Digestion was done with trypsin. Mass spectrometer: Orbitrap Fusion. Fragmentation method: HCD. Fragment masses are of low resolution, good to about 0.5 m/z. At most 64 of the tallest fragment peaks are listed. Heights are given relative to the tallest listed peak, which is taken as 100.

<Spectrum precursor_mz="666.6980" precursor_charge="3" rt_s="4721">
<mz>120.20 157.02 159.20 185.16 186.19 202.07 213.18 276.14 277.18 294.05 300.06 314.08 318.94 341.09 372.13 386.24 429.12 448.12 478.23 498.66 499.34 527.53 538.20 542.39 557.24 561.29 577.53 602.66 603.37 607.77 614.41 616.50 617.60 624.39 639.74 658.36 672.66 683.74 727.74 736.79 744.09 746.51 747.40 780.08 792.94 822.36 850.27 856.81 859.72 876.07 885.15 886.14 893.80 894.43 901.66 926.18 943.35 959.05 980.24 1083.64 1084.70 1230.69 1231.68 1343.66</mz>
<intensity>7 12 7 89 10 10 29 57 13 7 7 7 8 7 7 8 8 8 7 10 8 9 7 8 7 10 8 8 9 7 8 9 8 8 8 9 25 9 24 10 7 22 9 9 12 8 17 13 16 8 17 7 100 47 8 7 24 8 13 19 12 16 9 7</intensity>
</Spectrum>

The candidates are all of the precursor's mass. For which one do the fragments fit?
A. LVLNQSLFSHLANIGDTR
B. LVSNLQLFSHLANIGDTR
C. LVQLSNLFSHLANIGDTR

B, namely LVSNLQLFSHLANIGDTR. Matches among the b and y ions: 15 for A, 19 for B and 15 for C.

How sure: 0.99
Assigned peaks: 120.20 is imm. F; 157.02 is y1-H2O; 185.16 is a2; 213.18 is b2; 276.14 is y2; 300.06 is b3; 386.24 is a4; 448.12 is y4; 498.66 is y9^2; 527.53 is b5; 542.39 is y10^2; 561.29 is y5; 658.36 is y6-NH3; 672.66 is y12^2; 736.79 is y13^2; 746.51 is y7; 747.40 is y7 iso1; 792.94 is y14^2; 850.27 is y15^2; 859.72 is y8; 893.80 is y16^2; 943.35 is y17^2; 1083.64 is y10; 1084.70 is y10 iso1; 1230.69 is y11; 1231.68 is y11 iso1; 1343.66 is y12